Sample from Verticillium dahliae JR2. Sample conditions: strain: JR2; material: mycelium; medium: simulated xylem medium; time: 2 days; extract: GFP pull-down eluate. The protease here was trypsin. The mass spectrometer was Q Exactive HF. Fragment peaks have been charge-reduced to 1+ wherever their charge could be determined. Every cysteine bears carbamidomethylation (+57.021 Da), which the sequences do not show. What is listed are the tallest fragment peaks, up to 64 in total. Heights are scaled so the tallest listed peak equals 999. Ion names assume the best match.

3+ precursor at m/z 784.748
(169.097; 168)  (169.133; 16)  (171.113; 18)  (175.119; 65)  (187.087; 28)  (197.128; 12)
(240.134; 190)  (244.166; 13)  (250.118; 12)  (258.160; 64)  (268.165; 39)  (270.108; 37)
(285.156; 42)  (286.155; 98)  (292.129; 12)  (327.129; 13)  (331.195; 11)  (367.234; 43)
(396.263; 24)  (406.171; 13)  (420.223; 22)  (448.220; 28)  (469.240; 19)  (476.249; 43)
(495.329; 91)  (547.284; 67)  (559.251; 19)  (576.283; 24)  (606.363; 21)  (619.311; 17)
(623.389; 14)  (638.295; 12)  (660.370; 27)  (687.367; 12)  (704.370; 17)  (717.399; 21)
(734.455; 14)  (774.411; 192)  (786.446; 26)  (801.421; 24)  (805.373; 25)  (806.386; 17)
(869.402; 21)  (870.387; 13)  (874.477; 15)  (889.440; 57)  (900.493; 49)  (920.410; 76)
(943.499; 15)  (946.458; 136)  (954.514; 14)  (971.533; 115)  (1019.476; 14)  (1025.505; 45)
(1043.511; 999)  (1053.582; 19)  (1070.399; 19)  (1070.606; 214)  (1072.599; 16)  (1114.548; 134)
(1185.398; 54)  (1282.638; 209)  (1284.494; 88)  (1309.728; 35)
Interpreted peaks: 175.119 -> y(1); 476.249 -> y(4); 547.284 -> y(5); 660.370 -> y(6); 774.411 -> y(8); 889.440 -> y(9); 946.458 -> y(10); 1043.511 -> y(11); 1114.548 -> y(12); 1282.638 -> y(14); 171.113 -> b(2); 285.156 -> b(3); 448.220 -> b(4); 576.283 -> b(5); 704.370 -> b(6); 801.421 -> b(7); 900.493 -> b(8); 971.533 -> b(9); 1070.606 -> b(10); 1309.728 -> b(13); 1025.505 -> y(11)-H2O; 559.251 -> b(5)-NH3; 954.514 -> b(9)-NH3; 1053.582 -> b(10)-NH3; 420.223 -> a(4); 169.097 -> int PA; 169.133 -> int PV-CO; 197.128 -> int PV; 240.134 -> int PAA; 268.165 -> int PVA; 270.108 -> int PGD; 292.129 -> int YQ; 327.129 -> int PGDG; 367.234 -> int PVAV; 396.263 -> int KPVA; 406.171 -> int NYQ
Interpretation: GINYQKPVAVPAAPGDGGLASVDR, 99%
PTMs: none
Formula: C103H166N30O33
Theoretical neutral mass: 2351.2234 Da
Source protein: Tubulin alpha chain (BJF96_g7765, A0A2J8CQZ0)
Organism: Verticillium dahliae
Neutral mass: 2351.222 Da
Order taken from the database: G1-I2, P11-A12, S21-D23